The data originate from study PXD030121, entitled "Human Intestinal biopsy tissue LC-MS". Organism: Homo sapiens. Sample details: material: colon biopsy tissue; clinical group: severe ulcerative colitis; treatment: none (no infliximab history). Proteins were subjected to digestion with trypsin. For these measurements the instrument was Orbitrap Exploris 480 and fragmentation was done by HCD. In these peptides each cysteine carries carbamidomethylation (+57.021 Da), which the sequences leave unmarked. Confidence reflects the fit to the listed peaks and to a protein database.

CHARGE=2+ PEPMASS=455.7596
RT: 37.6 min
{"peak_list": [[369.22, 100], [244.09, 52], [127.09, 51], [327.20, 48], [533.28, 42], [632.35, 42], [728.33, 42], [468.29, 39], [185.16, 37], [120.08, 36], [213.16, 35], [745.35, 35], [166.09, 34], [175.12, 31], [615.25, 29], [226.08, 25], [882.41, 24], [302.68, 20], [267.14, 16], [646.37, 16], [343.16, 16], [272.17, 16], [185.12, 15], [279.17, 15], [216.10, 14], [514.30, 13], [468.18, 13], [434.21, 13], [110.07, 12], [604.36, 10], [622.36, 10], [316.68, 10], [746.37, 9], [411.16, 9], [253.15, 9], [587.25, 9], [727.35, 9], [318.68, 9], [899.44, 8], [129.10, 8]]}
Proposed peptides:
1. VPAHQVLF (0.25)
2. another sequence or form (0.75)
Observed mass: 909.505 Da
Labelled peaks:
166.09,y1
279.17,y2
533.28,b5
267.14,b5²⁺
632.35,b6
316.68,b6²⁺
604.36,a6
434.21,internal PAHQ
646.37,internal PAHQVL
110.07,imm H
120.08,imm F